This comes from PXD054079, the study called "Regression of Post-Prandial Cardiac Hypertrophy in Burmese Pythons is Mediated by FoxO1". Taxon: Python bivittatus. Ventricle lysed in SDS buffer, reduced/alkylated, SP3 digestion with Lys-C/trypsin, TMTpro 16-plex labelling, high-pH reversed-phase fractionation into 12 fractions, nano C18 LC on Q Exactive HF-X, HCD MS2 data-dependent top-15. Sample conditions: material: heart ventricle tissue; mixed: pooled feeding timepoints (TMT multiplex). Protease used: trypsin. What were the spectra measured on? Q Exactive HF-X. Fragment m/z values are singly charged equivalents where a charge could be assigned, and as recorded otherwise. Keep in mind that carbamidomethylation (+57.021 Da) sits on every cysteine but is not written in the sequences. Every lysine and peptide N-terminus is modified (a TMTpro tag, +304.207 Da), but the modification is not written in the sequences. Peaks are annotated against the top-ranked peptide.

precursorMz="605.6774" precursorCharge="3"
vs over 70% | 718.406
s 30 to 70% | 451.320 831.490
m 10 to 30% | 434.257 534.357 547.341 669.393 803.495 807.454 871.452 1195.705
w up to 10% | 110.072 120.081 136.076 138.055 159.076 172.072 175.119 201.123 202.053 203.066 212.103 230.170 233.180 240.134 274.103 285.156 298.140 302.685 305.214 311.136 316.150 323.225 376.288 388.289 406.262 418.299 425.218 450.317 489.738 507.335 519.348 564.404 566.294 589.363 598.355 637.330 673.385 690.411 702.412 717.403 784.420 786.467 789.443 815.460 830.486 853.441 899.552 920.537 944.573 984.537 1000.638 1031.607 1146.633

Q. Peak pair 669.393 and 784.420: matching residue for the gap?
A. The distance between the peaks is 115.027, which fits the residue mass of aspartate (D), 115.027.

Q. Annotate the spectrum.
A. 451.320 = y1 +K, 598.355 = y2 +M(ox), 669.393 = y3 +A, 784.420 = y4 +D, 871.452 = y5 +S, 984.537 = y6 +I, 434.257 = b1 +E, 547.341 = b2 +I, 718.406 = b4 +GN, 831.490 = b5 +I, 944.573 = b6 +I, 1031.607 = b7 +S, 1146.633 = b8 +D, 534.357 = y2-CH4SO, 807.454 = y5-CH4SO, 853.441 = y5-H2O, 920.537 = y6-CH4SO, 406.262 = a1, 519.348 = a2, 690.411 = a4, 803.495 = a5, 172.072 = GN internal, 201.123 = IS internal, 203.066 = SD internal, 274.103 = SDA internal, 285.156 = IGN internal, 298.140 = ISD-H2O internal, 316.150 = ISD internal, 305.214 = whole tag

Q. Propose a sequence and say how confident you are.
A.
* EIGNIISDAM(ox)K (99%)

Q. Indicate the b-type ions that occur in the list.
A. b1, b2, b4, b5, b6, b7 and b8.